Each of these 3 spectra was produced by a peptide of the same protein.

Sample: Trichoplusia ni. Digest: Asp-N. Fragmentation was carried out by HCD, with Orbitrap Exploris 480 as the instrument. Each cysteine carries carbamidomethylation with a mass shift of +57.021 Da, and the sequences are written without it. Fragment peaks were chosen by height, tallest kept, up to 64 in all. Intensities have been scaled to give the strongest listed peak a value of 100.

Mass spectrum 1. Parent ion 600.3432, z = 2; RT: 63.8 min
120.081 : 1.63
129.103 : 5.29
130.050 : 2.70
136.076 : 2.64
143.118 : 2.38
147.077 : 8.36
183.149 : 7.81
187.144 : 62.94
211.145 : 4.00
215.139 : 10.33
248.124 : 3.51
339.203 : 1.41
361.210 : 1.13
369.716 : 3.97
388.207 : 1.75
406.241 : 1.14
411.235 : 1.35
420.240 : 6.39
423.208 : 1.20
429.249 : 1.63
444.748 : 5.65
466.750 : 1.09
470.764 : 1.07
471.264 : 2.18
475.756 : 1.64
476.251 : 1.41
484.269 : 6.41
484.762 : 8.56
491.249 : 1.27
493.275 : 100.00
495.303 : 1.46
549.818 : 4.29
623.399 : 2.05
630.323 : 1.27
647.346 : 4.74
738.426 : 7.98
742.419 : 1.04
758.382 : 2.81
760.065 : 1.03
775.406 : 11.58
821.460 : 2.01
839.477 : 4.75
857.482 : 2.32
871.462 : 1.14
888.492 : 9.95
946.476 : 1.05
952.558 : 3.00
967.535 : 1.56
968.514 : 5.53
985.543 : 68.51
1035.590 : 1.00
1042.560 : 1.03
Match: TLPLQRKDTQ (secure)
Peak annotations: {"y1": 147.08, "y2": 248.12, "y4": 491.25, "y5": 647.35, "y6": 775.41, "y6²⁺": 388.21, "y7": 888.49, "y7²⁺": 444.75, "y8": 985.54, "y8²⁺": 493.28, "y9²⁺": 549.82, "b2": 215.14, "b8": 952.56, "y1-NH3": 130.05, "y5-NH3": 630.32, "y6-NH3": 758.38, "y7-NH3": 871.46, "y8-H2O": 967.54, "y8-NH3": 968.51, "y8-H2O²⁺": 484.27, "y8-NH3²⁺": 484.76, "b9-H2O": 1035.59, "a2": 187.14, "internal-LP-CO": 183.15, "internal-LP": 211.15, "internal-PLQ": 339.20, "internal-PLQR": 495.30, "internal-PLQRK": 623.40, "internal-PLQRKD": 738.43}

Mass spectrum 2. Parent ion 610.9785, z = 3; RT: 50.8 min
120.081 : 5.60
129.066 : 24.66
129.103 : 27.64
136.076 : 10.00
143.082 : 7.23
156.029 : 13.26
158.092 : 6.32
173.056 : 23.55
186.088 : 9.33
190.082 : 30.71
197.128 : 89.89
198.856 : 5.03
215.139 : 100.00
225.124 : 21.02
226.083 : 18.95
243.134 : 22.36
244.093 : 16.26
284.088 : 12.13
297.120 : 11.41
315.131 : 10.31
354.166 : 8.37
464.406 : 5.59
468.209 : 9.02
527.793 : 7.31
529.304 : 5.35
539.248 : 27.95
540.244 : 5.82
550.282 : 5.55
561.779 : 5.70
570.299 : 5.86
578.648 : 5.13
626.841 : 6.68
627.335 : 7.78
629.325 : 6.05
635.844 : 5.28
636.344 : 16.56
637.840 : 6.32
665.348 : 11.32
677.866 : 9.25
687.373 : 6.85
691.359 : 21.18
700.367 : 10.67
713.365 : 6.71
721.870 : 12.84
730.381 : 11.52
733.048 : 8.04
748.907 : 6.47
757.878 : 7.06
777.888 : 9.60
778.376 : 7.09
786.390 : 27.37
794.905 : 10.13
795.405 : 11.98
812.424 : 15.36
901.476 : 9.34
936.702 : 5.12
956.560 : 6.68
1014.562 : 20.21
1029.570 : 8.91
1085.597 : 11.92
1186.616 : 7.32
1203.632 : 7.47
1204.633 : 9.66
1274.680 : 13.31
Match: EIENAASSKARIELENG (secure)
Peak annotations: {"y2": 190.08, "y8": 901.48, "y9": 1029.57, "y11": 1203.63, "y12": 1274.68, "y12²⁺": 637.84, "y14²⁺": 730.38, "y15²⁺": 794.91, "b2": 243.13, "b12²⁺": 635.84, "b13²⁺": 700.37, "y2-NH3": 173.06, "y7-H2O": 812.42, "y11-NH3": 1186.62, "y12-NH3²⁺": 629.33, "y14-NH3²⁺": 721.87, "y15-NH3²⁺": 786.39, "b2-H2O": 225.12, "b3-H2O": 354.17, "b4-H2O": 468.21, "b5-H2O": 539.25, "b11-H2O²⁺": 570.30, "b12-H2O²⁺": 626.84, "b12-NH3²⁺": 627.34, "b13-H2O²⁺": 691.36, "a2": 215.14, "internal-AA": 143.08, "internal-NA-CO": 158.09, "internal-NA": 186.09, "internal-EN-H2O": 226.08, "internal-EN": 244.09, "internal-ENA-H2O": 297.12, "internal-ENA": 315.13, "y15²⁺ iso1": 795.41, "y11 iso1": 1204.63}

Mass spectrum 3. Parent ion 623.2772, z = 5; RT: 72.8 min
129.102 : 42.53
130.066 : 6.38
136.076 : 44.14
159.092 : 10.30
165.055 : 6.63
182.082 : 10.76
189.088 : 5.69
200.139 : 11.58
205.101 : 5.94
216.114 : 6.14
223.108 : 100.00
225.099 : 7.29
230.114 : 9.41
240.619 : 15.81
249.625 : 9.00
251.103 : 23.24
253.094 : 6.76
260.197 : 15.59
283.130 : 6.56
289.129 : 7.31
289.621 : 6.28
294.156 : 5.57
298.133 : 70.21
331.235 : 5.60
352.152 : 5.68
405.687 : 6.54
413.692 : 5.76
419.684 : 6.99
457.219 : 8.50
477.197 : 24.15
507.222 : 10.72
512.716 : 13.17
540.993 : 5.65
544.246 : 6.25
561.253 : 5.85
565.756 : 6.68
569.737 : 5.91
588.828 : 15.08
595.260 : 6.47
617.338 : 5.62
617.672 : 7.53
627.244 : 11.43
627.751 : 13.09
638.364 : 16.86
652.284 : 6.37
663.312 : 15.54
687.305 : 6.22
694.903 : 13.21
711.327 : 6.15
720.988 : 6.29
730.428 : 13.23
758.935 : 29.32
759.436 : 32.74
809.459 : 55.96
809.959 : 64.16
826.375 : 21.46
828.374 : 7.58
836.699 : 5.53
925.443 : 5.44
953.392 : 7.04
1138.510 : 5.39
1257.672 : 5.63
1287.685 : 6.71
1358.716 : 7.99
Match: DHRAN(+0.98)GWDANDMFRKNEEVYGVHSTY (secure)
Peak annotations: {"y1": 182.08, "y2": 283.13, "y4": 507.22, "y6": 663.31, "y7": 826.38, "y7²⁺": 413.69, "y8": 925.44, "b2": 253.09, "b3²⁺": 205.10, "b4²⁺": 240.62, "b5": 595.26, "b5²⁺": 298.13, "b6": 652.28, "b7²⁺": 419.68, "b8": 953.39, "b8²⁺": 477.20, "b9²⁺": 512.72, "b10²⁺": 569.74, "y3-H2O": 352.15, "b5-H2O²⁺": 289.13, "b5-NH3²⁺": 289.62, "a2": 225.10, "internal-GVH": 294.16, "internal-YGVH": 457.22, "Y immonium": 136.08, "W immonium": 159.09}

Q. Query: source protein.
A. Ataxin-2-like protein (LOC113495904, A0A7E5VQT9).

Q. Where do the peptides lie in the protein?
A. DHRANGWDANDMFRKNEEVYGVHSTY (171-196), TLPLQRKDTQ (204-213), EIENAASSKARIELENG (228-244).

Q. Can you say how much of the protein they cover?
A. 53 of 905 residues covered (6%).